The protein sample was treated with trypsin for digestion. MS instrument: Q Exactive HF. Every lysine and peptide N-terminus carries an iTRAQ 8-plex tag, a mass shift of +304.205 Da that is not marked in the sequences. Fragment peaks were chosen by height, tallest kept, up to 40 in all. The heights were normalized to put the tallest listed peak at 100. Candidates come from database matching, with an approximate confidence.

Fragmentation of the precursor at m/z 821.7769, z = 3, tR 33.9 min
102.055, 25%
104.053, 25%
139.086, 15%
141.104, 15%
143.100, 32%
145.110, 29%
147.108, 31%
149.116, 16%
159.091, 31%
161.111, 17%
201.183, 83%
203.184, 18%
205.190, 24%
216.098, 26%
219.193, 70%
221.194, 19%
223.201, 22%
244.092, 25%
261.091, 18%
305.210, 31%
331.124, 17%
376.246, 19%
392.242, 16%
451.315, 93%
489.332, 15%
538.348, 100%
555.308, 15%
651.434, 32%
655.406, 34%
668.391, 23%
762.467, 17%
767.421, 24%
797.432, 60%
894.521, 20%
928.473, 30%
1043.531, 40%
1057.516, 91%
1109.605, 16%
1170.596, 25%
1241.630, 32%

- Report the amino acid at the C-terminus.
  Lysine, symbol K.

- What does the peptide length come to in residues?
  16 residues long.

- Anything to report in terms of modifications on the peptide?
  Modifications to report: none.

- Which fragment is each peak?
  - y1 +K, 451.315
- y2 +S, 538.348
- y3 +I, 651.434
- y5 +DQ, 894.521
- y7 +SQ, 1109.605
- b1 +S, 392.242
- b2 +Y, 555.308
- b3 +L, 668.391
- b4 +E, 797.432
- b5 +M, 928.473
- b6 +E, 1057.516
- b7 +I, 1170.596
- b8 +A, 1241.630
- y4-NH3, 762.467
- int. SQ, 216.098
- int. QD, 244.092
- int. EM, 261.091
- int. SQD, 331.124
- immonium E, 102.055
- immonium M, 104.053
- cleaved tag, 305.210

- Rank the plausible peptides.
    SYLEMEIALSQDQISK (99%)

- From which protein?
  Reticulon (A0A3Q1F6M1), residues 618 to 633; it is shared, with other genes numbering 1.

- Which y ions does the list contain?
  y1, y2, y3, y5 and y7.

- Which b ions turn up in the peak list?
  b1, b2, b3, b4, b5, b6, b7 and b8.

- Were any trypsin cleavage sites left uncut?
  No site was missed.